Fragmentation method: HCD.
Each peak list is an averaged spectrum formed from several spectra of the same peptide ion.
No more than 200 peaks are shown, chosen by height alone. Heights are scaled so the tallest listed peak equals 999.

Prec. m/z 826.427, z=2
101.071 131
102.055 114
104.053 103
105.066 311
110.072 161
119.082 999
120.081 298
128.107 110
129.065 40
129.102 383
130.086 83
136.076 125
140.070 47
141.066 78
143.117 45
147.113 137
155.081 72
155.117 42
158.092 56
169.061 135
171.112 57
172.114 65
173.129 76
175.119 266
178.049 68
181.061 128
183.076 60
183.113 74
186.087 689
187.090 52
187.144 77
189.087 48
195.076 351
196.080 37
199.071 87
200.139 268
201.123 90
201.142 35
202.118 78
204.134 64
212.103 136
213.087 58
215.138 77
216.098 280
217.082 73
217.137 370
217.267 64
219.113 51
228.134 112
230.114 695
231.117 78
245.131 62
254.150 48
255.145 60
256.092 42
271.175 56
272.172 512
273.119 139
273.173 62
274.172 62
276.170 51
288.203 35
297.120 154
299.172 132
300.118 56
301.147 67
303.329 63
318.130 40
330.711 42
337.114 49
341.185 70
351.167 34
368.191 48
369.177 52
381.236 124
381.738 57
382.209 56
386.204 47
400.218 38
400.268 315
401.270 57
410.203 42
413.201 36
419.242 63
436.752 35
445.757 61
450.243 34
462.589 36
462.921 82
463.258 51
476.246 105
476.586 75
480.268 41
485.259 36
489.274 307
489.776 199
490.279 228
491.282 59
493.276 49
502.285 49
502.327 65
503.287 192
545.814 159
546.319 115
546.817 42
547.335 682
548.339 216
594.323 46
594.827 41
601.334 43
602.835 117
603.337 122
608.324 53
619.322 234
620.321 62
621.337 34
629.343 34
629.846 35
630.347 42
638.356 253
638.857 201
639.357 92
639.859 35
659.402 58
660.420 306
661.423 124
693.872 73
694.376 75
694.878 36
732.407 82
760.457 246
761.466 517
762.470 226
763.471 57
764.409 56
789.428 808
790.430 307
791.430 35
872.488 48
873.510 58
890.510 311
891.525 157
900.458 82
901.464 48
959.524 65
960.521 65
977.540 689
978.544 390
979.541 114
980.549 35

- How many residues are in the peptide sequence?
  14 amino acid residues.

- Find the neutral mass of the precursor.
  First m/z − 1.00728, then × 2: 1650.839 Da.

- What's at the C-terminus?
  Arginine, R.

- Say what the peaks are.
  175.12 y(1) +R; 272.17 y(2) +P; 400.27 y(3) +K; 547.34 y(4) +F; 660.42 y(5) +L; 761.47 y(6) +T; 890.51 y(7) +E; 445.76 y(7)++; 977.54 y(8) +S; 489.27 y(8)++; 545.81 y(9)++ +L; 602.84 y(10)++ +N; 638.36 y(11)++ +A; 158.09 y(1)-NH3; 255.15 y(2)-NH3; 436.75 y(7)-H2O++; 959.52 y(8)-H2O; 960.52 y(8)-NH3; 480.27 y(8)-H2O++; 594.32 y(10)-NH3++; 629.85 y(11)-NH3++; 693.87 y(12)-NH3++; 299.17 internal ANL; 300.12 internal SET-H2O; 301.15 internal TQA; 318.13 internal SET; 386.20 internal ANLS; 101.07 immonium Q; 102.06 immonium E; 104.05 immonium M; 120.08 immonium F; 273.17 y(2) M+1; 401.27 y(3) M+1; 489.78 y(8)++ M+1; 490.28 y(8)++ M+2; 546.32 y(9)++ M+1; 546.82 y(9)++ M+2; 548.34 y(4) M+1; 594.83 y(10)-NH3++ M+1; 603.34 y(10)++ M+1; 630.35 y(11)-NH3++ M+1; 638.86 y(11)++ M+1; 639.36 y(11)++ M+2; 639.86 y(11)++ M+3; 661.42 y(5) M+1; 694.38 y(12)-NH3++ M+1; 694.88 y(12)-NH3++ M+2; 762.47 y(6) M+1; 763.47 y(6) M+2; 891.53 y(7) M+1; 978.54 y(8) M+1; 979.54 y(8) M+2; 980.55 y(8) M+3

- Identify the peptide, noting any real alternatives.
  M[Oxidation]TQANLSETLFKPR
Confidence in the match: 0.99
Other contenders: none

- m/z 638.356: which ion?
  The annotation at m/z 638.356 is y(11)++, which stands for the last 11 residues (ANLSETLFKPR), charge 2+.

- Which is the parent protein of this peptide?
  Esterase FrsA (frsA, P04335), residues 1 to 14.

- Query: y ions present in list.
  y1, y2, y3, y4, y5, y6, y7, y8, y9, y10 and y11.